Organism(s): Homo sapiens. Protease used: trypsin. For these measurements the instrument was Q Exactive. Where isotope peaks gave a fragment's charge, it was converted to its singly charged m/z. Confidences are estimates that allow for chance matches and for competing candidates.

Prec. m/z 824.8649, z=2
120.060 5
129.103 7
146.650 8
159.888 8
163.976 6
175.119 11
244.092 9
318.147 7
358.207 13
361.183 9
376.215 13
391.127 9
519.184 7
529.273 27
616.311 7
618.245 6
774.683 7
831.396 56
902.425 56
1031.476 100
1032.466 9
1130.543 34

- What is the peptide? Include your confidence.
  - GGEM(ox)QVEAGGTSPAGER - 99%

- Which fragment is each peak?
  175.119,y1
244.092,b3
361.183,y3
391.127,b4
519.184,b5
529.273,y5
831.396,y9
902.425,y10
1031.476,y11
1130.543,y12

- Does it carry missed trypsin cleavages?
  None.

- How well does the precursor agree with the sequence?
  The error is -0.4 ppm relative to the theoretical m/z of 824.8652.

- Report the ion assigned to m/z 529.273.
  m/z 529.273: y5, the last 5 residues (PAGER), charge 1+.

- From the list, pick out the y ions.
  y1, y3, y5, y9, y10, y11 and y12.